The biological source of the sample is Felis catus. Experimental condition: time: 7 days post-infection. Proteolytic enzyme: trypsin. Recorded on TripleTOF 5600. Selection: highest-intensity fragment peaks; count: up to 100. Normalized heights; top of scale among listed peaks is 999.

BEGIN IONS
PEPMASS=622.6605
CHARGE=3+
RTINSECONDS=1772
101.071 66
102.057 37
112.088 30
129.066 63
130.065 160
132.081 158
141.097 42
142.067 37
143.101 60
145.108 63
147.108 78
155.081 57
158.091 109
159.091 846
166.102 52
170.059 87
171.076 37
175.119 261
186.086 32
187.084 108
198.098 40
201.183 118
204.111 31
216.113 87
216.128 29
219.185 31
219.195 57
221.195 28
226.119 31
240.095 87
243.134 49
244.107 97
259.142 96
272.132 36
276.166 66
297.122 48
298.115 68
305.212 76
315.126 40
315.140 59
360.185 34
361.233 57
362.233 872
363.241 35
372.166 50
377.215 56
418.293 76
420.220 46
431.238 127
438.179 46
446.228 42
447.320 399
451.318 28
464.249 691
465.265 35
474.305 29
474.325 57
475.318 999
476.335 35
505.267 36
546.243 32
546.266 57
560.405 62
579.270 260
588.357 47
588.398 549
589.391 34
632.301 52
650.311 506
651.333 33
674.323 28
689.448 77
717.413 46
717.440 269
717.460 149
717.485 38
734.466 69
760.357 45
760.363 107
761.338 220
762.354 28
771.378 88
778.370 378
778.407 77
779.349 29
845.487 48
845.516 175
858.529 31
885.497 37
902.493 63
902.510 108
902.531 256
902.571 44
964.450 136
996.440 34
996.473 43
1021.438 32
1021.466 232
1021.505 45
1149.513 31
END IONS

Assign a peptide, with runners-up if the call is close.
(itraq8)-GILEQGWQADSTTR
Certainty: confident, 99%

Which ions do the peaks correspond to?
mz,ion
101.071,imm(Q)
112.088,imm(R-NH3)
158.091,y1-NH3
159.091,imm(W)
175.119,y1
186.086,int(QG)
216.113,int(GW-CO)
243.134,int(LE)
244.107,int(GW)
259.142,y2-NH3
276.166,y2
305.212,tag ion
360.185,y3-NH3
362.233,b1
372.166,int(QGW)
377.215,y3
446.228,y4-H2O
447.320,a2
464.249,y4
475.318,b2
560.405,a3
579.270,y5
588.398,b3
632.301,y6-H2O
650.311,y6
689.448,a4
717.440,b4
760.357,y7-H2O
761.338,y7-NH3
778.370,y7
845.516,b5
885.497,b6-NH3
902.531,b6
964.450,y8
1021.466,y9
1149.513,y10

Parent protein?
COP9 signalosome complex subunit 8 (A0ABI7WWX5), residues 349 to 362; the same sequence is also encoded elsewhere (other genes: 2).

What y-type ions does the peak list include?
y1, y2, y3, y4, y5, y6, y7, y8, y9 and y10.

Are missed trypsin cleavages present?
None.